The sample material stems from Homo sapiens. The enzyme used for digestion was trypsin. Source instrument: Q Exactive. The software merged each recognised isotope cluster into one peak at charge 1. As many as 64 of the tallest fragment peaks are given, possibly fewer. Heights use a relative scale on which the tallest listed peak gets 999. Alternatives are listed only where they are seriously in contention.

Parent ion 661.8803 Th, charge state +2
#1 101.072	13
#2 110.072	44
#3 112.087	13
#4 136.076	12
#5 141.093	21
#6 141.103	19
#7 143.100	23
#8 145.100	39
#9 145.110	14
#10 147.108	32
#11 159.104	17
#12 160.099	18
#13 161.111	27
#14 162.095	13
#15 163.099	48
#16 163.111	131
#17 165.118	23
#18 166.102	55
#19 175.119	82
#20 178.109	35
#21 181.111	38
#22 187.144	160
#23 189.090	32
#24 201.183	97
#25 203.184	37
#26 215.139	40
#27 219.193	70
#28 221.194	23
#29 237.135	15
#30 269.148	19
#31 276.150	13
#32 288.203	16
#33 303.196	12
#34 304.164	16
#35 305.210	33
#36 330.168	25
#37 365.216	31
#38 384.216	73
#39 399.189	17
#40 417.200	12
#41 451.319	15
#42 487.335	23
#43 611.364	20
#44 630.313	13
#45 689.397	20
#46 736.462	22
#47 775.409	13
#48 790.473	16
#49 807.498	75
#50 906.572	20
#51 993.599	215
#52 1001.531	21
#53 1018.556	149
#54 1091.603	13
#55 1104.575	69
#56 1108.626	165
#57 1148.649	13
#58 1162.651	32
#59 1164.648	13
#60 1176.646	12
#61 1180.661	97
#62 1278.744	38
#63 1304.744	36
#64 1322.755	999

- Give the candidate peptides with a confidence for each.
  TLDSVAK[+304.2054]ER
Assignment confidence: almost certain

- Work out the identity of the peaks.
  112.087 -> immonium R-NH3 | 175.119 -> y1 | 187.144 -> a2 | 215.139 -> b2 | 304.164 -> y2 | 330.168 -> b3 | 399.189 -> b4-H2O | 417.200 -> b4 | 611.364 -> y8 2+ | 736.462 -> y3 | 790.473 -> y4-NH3 | 807.498 -> y4 | 906.572 -> y5 | 993.599 -> y6 | 1091.603 -> y7-NH3 | 1108.626 -> y7 | 1148.649 -> b8 | 1322.755 -> precursor